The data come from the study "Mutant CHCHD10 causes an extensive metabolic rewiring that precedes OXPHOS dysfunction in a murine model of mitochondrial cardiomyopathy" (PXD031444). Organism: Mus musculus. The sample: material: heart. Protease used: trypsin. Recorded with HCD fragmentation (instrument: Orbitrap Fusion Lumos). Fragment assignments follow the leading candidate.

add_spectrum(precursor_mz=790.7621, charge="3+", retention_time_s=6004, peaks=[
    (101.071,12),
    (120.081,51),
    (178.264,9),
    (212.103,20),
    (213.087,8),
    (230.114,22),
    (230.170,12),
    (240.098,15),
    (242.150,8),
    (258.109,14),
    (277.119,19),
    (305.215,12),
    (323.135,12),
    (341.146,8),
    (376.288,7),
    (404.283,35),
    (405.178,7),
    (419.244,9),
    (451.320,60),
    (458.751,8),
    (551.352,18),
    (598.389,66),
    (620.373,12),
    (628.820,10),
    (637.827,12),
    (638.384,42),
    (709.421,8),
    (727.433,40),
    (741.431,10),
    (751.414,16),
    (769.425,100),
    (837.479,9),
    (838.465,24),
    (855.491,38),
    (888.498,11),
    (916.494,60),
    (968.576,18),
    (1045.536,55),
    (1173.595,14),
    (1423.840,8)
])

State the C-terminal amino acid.
K, that is, lysine.

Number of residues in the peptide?
14 residues in total.

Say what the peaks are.
* 451.320 = y1
* 598.389 = y2
* 727.433 = y3
* 855.491 = y4
* 968.576 = y5
* 404.283 = b1
* 551.352 = b2
* 638.384 = b3
* 769.425 = b4
* 916.494 = b5
* 1045.536 = b6
* 1173.595 = b7
* 709.421 = y3-H2O
* 837.479 = y4-H2O
* 838.465 = y4-NH3
* 419.244 = y4-H2O++
* 620.373 = b3-H2O
* 751.414 = b4-H2O
* 376.288 = a1
* 741.431 = a4
* 888.498 = a5
* 212.103 = QT-H2O internal
* 230.114 = QT internal
* 240.098 = EQ-H2O internal
* 242.150 = QI internal
* 258.109 = EQ internal
* 277.119 = FE internal
* 405.178 = FEQ internal
* 101.071 = Q immonium
* 120.081 = F immonium
* 305.215 = cleaved tag

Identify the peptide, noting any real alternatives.
(+304.21)-VFSMFEQTQIQEFK(+304.21) (0.99)

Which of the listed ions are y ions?
y1, y2, y3, y4 and y5.

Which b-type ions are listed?
b1, b2, b3, b4, b5, b6 and b7.

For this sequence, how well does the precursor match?
The calculated m/z comes out at 790.7602, for an error of +2.5 ppm.

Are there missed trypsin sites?
No.